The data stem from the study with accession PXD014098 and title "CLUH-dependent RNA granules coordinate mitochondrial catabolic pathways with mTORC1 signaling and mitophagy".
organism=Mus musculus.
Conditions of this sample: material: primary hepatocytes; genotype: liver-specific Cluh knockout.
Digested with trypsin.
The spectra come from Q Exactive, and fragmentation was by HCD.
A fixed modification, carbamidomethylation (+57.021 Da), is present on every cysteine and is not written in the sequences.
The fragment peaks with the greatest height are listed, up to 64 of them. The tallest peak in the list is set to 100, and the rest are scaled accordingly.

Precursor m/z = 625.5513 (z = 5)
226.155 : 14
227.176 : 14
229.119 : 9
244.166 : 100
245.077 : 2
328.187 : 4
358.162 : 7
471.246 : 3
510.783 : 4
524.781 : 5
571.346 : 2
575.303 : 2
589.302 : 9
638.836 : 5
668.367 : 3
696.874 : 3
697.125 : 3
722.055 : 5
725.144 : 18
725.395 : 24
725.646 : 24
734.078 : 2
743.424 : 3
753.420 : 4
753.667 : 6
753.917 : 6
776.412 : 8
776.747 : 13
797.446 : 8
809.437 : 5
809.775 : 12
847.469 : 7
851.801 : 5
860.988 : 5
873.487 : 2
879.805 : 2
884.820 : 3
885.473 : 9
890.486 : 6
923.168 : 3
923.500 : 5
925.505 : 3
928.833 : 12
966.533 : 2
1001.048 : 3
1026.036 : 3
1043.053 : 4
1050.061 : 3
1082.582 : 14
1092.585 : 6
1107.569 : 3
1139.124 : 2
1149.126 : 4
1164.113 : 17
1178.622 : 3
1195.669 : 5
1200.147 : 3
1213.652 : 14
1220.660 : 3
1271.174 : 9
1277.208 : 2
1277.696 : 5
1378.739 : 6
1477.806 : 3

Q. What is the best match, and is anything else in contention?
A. IILDELVQRGHEVTVLRPSAYYVLDPK - very high, 99%

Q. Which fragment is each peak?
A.
ion	m/z
y2 +PK	244.166
y5 +VLD	571.346
y15^2	860.988
y16^2 +E	925.505
y19^3 +RGH	734.078
y20^3 +Q	776.747
y21^3 +V	809.775
y22^3 +L	847.469
y23^3 +E	890.486
y24^3 +D	928.833
y25^3 +L	966.533
b2 +II	227.176
b21^2	1195.669
b21^3	797.446
b22^2 +Y	1277.208
b22^3	851.801
b23^3 +V	884.820
y2-H2O	226.155
int VLD	328.187
int LDE	358.162
int ILDE	471.246

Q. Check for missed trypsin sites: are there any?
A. Yes, 1; the enzyme did not cut after R9.

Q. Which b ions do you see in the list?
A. b2, b21, b22 and b23.

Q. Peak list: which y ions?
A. y2, y5, y15, y16, y19, y20, y21, y22, y23, y24 and y25.